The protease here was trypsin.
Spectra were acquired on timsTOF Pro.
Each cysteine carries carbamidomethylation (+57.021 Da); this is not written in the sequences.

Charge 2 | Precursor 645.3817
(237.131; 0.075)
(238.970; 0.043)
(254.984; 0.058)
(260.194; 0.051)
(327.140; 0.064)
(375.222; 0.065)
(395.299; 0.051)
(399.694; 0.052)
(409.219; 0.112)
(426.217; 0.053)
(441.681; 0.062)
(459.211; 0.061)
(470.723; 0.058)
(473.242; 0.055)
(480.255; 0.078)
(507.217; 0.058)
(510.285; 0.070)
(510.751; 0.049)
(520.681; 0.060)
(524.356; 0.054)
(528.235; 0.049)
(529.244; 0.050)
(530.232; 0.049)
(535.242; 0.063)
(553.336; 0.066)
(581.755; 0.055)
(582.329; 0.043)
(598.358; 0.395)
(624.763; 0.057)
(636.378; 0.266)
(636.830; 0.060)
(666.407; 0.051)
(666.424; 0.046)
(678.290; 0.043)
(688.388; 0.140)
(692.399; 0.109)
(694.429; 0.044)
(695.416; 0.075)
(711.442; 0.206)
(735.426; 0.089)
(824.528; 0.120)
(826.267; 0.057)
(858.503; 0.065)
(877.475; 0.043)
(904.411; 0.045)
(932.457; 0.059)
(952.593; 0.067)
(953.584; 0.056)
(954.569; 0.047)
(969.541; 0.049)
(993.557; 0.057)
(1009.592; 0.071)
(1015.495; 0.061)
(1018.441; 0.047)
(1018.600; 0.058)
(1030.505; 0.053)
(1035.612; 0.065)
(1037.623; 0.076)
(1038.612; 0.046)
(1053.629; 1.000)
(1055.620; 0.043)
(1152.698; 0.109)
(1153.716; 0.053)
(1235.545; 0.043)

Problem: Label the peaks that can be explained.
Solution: 237.131 b2 | 598.358 y5 | 636.378 precursor-H2O++ | 692.399 b6 | 711.442 y6 | 824.528 y7 | 952.593 y8 | 1035.612 y9-H2O | 1053.629 y9 | 1152.698 y10

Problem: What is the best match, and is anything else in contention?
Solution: HVTQIIPLVNR [high, 99%]

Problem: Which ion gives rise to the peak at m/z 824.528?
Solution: At m/z 824.528 the ion is y7, which denotes the last 7 residues (IIPLVNR), charge 1+.